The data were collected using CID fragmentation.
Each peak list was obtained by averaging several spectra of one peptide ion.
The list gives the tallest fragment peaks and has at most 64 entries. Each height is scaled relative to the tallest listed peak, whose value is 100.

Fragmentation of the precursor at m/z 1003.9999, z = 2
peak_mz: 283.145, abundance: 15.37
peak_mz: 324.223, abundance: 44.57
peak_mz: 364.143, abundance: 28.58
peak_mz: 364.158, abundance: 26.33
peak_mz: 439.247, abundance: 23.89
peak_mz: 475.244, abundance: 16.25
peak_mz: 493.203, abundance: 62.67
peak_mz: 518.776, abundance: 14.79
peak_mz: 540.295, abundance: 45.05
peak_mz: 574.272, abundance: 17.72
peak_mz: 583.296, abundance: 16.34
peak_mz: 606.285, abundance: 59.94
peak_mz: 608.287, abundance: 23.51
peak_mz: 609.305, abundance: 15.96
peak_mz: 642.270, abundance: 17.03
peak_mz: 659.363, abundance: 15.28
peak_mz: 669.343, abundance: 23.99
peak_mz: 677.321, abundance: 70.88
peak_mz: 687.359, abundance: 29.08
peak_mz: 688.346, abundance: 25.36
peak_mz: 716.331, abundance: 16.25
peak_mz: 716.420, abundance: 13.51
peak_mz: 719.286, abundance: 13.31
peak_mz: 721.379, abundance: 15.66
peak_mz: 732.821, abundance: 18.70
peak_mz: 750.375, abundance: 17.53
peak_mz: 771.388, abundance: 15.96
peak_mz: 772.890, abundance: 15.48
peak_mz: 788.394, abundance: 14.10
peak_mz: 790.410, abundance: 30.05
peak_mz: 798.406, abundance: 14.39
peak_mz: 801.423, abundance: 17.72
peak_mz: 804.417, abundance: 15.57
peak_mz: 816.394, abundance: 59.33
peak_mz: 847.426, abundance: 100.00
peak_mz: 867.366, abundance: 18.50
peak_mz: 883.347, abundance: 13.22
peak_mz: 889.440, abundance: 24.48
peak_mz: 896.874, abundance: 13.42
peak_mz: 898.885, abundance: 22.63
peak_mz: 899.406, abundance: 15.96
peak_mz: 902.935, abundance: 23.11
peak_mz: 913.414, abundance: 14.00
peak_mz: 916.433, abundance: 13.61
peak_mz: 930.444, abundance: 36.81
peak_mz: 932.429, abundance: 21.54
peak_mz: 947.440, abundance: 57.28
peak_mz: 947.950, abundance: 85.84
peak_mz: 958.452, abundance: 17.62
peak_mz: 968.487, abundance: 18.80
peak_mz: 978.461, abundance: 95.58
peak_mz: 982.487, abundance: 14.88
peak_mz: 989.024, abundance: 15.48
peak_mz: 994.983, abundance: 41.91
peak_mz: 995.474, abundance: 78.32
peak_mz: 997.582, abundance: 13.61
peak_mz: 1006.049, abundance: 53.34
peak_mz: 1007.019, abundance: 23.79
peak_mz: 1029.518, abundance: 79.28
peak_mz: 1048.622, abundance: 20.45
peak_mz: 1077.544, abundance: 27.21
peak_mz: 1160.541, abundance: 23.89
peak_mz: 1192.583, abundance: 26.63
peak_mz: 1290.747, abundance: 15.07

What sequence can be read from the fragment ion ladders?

For the precursor at m/z 1003.9999 in charge state 2+, the neutral mass is 2005.985 Da.

The y series is read from the C-terminus and starts from water plus a proton (19.018):
y ion 364.158: +345.140 = an unread stretch
y ion 493.203: +129.045 = E
y ion 606.285: +113.082 = L/I
y ion 677.321: +71.036 = A
y ion 790.410: +113.089 = L/I
y ion 847.426: +57.016 = G
y ion 978.461: +131.035 = M
y ion 1077.544: +99.083 = V
What remains between the final y ion and the whole peptide (MH+)? 929.45 = an unread stretch

b series, N-terminal residue first, counted from a proton (1.007):
b ion 324.223: +323.216 = an unread stretch
b ion 439.247: +115.024 = D
b ion 540.295: +101.048 = T
b ion 687.359: +147.064 = F
b ion 816.394: +129.035 = E
b ion 930.444: +114.050 = N
b ion 1029.518: +99.074 = V
b ion 1160.541: +131.023 = M

Combined: <gap 323.216>DTFENVMGLALE<gap 345.140>. These steps give only the mass of each gap. L stands for leucine or isoleucine, which have the same mass.

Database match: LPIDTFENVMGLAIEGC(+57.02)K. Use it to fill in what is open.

323.216: LPI, 323.221 by calculation
345.140: GC(+57.02)K, 345.147 by calculation
Whole peptide: calculated 2005.985 Da, measured 2005.985.

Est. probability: 0.99
Fragment annotation:
364.158  y3
493.203  y4
606.285  y5
677.321  y6
790.410  y7
847.426  y8
978.461  y9
1077.544  y10
947.440  y17++
324.223  b3
439.247  b4
540.295  b5
687.359  b6
816.394  b7
930.444  b8
1029.518  b9
1160.541  b10
669.343  b6-H2O
798.406  b7-H2O
913.414  b8-NH3
659.363  a6
994.983  precursor-H2O++
995.474  precursor-NH3++
364.143  DTF internal
574.272  PIDTF internal
947.950  y17++ iso1